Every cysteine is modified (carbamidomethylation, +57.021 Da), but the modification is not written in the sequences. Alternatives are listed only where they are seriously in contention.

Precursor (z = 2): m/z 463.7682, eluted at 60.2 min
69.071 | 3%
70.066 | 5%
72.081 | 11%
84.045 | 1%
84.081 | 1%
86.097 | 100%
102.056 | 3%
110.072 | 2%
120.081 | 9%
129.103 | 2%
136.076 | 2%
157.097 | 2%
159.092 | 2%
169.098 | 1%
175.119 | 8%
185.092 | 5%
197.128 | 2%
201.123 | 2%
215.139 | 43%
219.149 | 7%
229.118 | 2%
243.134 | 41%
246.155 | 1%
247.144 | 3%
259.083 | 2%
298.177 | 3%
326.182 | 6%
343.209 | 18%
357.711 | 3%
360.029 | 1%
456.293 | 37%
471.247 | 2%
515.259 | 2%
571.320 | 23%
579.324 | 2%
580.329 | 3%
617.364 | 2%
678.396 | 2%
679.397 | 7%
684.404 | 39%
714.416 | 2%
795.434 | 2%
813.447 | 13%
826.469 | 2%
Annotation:
  175.119 y1 +R
  246.155 y2 +A
  343.209 y3 +P
  456.293 y4 +I
  571.320 y5 +D
  684.404 y6 +I
  813.447 y7 +E
  243.134 b2 +IE
  471.247 b4 +ID
  326.182 y3-NH3
  795.434 y7-H2O
  215.139 a2
  169.098 internal PA
  201.123 internal ID-CO
  229.118 internal ID
  70.066 Imm-P
  84.045 Imm-E-H2O
  86.097 Imm-L/I
  102.056 Imm-E
Putative peptide: IEIDIPAR - 99%
Modified residues: none | Chemical formula: C41H71N11O13 | Error: -1.5 ppm | Intensity explained: 81% | Backbone bonds with an ion: 7 of 7 | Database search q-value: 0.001 | Residues whose order the peaks leave open: none

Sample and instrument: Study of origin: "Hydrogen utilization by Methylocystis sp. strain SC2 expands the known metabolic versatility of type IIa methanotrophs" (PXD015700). In terms of species, the sample is from Methylocystis hydrogenophila. The sample: strain: SC2; material: cells. The enzyme used for digestion was trypsin. Spectra from Q Exactive.